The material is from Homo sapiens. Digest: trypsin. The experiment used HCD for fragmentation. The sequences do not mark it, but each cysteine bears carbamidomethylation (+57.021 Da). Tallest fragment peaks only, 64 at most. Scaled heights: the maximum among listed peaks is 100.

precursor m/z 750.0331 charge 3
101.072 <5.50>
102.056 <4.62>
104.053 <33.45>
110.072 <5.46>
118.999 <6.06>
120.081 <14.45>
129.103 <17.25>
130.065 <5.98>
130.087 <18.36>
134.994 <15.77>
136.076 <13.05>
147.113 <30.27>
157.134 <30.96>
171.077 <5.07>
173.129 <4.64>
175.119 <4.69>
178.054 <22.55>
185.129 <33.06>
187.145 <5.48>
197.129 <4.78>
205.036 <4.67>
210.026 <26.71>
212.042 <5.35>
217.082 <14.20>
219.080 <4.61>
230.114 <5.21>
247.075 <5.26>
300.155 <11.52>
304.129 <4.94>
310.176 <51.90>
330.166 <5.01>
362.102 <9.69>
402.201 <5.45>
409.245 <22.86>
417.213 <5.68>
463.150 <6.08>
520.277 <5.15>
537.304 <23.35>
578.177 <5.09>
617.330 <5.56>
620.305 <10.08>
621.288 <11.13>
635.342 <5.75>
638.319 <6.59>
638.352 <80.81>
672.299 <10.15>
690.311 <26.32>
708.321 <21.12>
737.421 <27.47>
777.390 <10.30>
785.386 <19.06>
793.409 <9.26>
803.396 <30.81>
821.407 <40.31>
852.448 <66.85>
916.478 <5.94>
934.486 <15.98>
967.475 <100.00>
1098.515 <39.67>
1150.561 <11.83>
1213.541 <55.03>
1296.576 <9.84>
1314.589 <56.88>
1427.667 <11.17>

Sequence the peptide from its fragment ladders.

Neutral mass 2247.077 Da (precursor m/z 750.0331, 3+).

y fragments, read from the C-terminus, starting with one water and one proton (19.018):
y1 147.113: +128.095 = K
y2 310.176: +163.063 = Y
y3 409.245: +99.069 = V
y4 537.304: +128.059 = Q
y5 638.352: +101.048 = T
y6 737.421: +99.069 = V
y7 852.448: +115.027 = D
y8 967.475: +115.027 = D
y9 1098.515: +131.040 = M
y10 1213.541: +115.026 = D
y11 1314.589: +101.048 = T
y12 1427.667: +113.078 = L/I
Final y -> MH+: 820.42 = residues left unassigned

b series, N-terminal end first, starting from the mass of a proton (1.007):
b2 185.129: +184.122 = a gap, perhaps A + L/I
b3 300.155: +115.026 = D
b? 621.288: +321.133 = residues left unassigned
b? 708.321: +87.033 = S
b? 821.407: +113.086 = L/I
b? 934.486: +113.079 = L/I
b? 1150.561: +216.075 = a gap, perhaps D + T, or E + S

So far the sequence reads {184.122}D{321.133}SLLTDMDDVTQVYK, with masses in place of the unread parts. Each L may be isoleucine.

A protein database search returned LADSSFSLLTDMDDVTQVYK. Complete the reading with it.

184.122: LA, 184.121 by calculation
321.133: SSF, 321.132 by calculation
The whole peptide comes to 2247.062 Da, against 2247.077 measured.

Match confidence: confident
Interpreted peaks:
ion	m/z
y1	147.113
y2	310.176
y3	409.245
y4	537.304
y5	638.352
y6	737.421
y7	852.448
y8	967.475
y9	1098.515
y10	1213.541
y11	1314.589
y12	1427.667
b2	185.129
b3	300.155
b6	621.288
b7	708.321
b8	821.407
b9	934.486
b11	1150.561
y1-H2O	129.103
y1-NH3	130.087
y4-NH3	520.277
y11-H2O	1296.576
b7-H2O	690.311
b8-H2O	803.396
b9-H2O	916.478
a2	157.134
a8	793.409
internal-TD	217.082
internal-DM-CO	219.080
internal-TQ	230.114
internal-DM	247.075
internal-LTD	330.166
internal-DMD	362.102
internal-TDMD	463.150
Imm-Q	101.072
Imm-M	104.053
Imm-F	120.081
Imm-Y	136.076